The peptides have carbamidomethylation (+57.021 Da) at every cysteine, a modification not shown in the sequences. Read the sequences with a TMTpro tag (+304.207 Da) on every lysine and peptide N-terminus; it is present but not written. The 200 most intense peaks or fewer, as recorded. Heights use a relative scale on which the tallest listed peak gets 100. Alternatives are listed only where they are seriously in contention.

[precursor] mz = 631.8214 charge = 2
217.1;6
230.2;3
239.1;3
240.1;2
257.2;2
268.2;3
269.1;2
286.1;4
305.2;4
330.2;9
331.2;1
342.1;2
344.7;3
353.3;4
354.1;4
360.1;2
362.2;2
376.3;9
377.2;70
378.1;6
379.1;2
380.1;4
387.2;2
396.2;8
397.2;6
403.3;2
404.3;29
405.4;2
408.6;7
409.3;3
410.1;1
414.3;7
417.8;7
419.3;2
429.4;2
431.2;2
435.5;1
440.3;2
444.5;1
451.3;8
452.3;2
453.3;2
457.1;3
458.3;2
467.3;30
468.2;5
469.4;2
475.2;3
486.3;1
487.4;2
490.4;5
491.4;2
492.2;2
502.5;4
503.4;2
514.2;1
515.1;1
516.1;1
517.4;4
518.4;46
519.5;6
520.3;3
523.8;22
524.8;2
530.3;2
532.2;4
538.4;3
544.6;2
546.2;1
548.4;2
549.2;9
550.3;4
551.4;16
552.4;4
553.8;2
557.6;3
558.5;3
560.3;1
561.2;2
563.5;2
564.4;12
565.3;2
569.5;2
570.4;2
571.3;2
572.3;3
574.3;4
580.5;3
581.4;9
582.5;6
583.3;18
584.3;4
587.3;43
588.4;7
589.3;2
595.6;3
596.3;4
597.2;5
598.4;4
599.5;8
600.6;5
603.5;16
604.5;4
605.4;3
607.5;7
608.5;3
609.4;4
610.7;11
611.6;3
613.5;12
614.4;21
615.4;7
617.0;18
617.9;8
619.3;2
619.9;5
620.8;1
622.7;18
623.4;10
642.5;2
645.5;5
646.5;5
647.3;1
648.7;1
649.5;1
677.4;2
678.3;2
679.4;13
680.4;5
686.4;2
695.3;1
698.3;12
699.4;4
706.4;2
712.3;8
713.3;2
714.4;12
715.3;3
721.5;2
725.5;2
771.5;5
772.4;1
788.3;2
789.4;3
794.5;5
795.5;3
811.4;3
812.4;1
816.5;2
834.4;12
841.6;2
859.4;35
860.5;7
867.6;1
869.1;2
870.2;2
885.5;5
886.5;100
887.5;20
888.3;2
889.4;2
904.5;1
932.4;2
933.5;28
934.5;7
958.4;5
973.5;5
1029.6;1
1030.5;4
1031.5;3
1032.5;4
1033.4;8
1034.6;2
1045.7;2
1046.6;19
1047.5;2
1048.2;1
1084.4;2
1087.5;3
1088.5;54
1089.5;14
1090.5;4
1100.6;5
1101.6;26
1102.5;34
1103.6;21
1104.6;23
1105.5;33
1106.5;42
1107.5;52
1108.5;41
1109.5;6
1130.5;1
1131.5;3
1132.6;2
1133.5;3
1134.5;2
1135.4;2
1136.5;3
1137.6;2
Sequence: VFYGN[+0.9840]SDR
P(correct): 99%
Calculated mass: 1261.6264 Da; Mass error: +1.5 ppm; Share of listed intensity explained: 29%; Cleavages seen: 7 of 7; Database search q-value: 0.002; Protein: Retinoschisin (RS1, O15537); Organism: Homo sapiens
Ions assigned:
- a1, 376.3
- y3, 377.2
- y3 isotope, 378.1
- b1, 404.3
- b1 isotope, 405.4
- y4-NH3, 475.2
- y5, 549.2
- y5 isotope, 550.3
- b2, 551.4
- b2 isotope, 552.4
- p-H2O++, 622.7
- a3, 686.4
- y6, 712.3
- y6 isotope, 713.3
- b3, 714.4
- b3 isotope, 715.3
- b4, 771.5
- b4 isotope, 772.4
- y7, 859.4
- y7 isotope, 860.5
- b5, 886.5
- b5 isotope, 887.5
- b6, 973.5
- b7, 1088.5
- b7 isotope, 1089.5

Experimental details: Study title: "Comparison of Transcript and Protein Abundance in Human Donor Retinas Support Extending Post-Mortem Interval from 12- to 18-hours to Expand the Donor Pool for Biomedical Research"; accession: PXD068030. Species sampled: Homo sapiens. Conditions of this sample: material: retina (macular punch inferior to fovea); mixed in multiplex: post-mortem interval 12 h and 18 h, 7 donors; fraction: high pH fraction 21% acetonitrile. The enzyme used for digestion was trypsin. Instrument: Orbitrap Eclipse; fragmentation: CID. Fragments were measured at unit resolution, so match them within 0.5 m/z.